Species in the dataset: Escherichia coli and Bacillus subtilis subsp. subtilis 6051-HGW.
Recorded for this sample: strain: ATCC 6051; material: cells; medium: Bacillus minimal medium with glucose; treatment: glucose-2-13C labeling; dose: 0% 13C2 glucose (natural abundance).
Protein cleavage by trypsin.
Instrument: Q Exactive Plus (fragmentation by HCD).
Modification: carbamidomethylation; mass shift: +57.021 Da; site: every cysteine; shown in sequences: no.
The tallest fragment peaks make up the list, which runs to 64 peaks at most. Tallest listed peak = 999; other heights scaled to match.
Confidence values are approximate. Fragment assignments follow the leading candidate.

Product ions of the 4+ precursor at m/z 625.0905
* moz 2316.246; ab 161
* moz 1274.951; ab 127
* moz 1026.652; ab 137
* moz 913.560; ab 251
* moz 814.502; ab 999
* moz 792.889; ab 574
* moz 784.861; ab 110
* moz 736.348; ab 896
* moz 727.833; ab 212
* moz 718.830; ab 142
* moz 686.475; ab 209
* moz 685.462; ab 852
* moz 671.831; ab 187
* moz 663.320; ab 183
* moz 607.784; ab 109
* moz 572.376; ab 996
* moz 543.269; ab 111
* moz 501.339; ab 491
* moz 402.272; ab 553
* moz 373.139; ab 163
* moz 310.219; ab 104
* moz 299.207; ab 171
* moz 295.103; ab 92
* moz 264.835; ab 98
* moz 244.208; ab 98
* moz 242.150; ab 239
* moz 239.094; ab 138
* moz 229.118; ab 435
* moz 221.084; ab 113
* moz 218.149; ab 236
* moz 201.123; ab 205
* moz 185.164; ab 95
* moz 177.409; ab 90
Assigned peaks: {"201.123": "y_2-NH3", "218.149": "y_2", "229.118": "int VE", "242.150": "int AVA", "299.207": "b_3", "402.272": "y_4", "501.339": "y_5", "543.269": "b_5", "572.376": "y_6", "663.320": "b_12-NH3 2+", "671.831": "b_12 2+", "685.462": "y_7", "727.833": "b_13-NH3 2+", "736.348": "b_13 2+", "792.889": "b_14 2+", "814.502": "y_8", "913.560": "y_9", "1026.652": "y_10"}
Peptide matches:
* KAVEDKLEDANEEIVELAVALAK (confidence 99%)
Formula: C109H185N27O39; Calculated monoisotopic mass: 2496.3323 Da; Mass error: +0.2 ppm; Matched intensity: 81%; Cleavages seen: 11 of 22; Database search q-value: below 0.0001; Protein: Probable flagellar assembly protein FliH (fliH, P23449); Position in protein: 80-102; Protein's organism: Bacillus subtilis; Order not shown by the fragments: K1-V3, E4-D5, K6-E12, A20-L21, A22-K23